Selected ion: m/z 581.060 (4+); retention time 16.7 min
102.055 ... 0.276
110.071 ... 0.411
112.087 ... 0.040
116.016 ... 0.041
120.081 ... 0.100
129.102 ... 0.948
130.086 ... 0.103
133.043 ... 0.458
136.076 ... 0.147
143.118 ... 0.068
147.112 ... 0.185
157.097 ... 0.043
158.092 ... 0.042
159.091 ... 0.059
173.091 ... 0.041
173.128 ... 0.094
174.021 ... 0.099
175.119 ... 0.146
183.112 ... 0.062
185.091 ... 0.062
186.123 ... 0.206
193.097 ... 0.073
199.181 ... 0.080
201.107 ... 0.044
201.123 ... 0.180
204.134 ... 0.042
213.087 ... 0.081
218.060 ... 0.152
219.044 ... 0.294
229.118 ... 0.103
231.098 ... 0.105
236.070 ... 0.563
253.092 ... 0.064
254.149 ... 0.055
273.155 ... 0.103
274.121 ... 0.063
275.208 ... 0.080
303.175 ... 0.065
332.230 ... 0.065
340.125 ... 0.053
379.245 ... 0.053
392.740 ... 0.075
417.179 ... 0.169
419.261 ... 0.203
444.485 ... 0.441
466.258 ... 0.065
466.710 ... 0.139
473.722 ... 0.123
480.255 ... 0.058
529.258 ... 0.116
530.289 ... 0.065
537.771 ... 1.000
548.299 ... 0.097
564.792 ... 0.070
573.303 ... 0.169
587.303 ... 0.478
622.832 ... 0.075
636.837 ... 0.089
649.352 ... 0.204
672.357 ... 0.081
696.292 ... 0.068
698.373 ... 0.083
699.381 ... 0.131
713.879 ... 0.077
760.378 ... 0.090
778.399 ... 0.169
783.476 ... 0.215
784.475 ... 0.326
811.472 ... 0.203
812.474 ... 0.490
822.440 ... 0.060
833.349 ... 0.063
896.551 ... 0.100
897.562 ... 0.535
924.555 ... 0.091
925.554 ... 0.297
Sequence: KLHENLSHDVVATVETESGKK
ID confidence: 0.99
Lower-ranked matches: nothing close
Modifications: none
Molecular formula: C99H165N29O35
Monoisotopic mass: 2320.2023 Da
Backbone bonds with an ion: 14 of 20
Protein match: Voltage-dependent anion channel protein 2 (CLF_102045, H2KPI5)
Location: 87-107
Observed mass: 2320.211 Da
Stretches of unproven order: K1-H3, E4-S7, T13-V14
Peak identities: 147.11 = y1; 275.21 = y2; 332.23 = y3; 419.26 = y4; 548.30 = y5; 649.35 = y6; 778.40 = y7; 379.25 = b3; 822.44 = b7; 480.26 = b8^2; 537.77 = b9^2; 587.30 = b10^2; 636.84 = b11^2; 672.36 = b12^2; 129.10 = y1-18; 130.09 = y1-17; 530.29 = y5-18; 760.38 = y7-18; 529.26 = b9-17^2; 713.88 = b13-18^2; 273.16 = internal-SGK; 340.13 = internal-SHD; 102.06 = imm(E); 110.07 = imm(H)

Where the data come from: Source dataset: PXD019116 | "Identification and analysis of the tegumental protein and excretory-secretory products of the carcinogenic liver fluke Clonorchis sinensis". Species in the dataset: Rattus norvegicus and Clonorchis sinensis. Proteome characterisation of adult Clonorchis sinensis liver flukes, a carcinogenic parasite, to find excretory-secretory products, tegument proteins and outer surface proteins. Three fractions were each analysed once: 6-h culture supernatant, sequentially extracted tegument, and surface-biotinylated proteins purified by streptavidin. Sample conditions: time: adult stage. The digest was prepared with trypsin. Note that the instrument was LTQ Orbitrap Elite.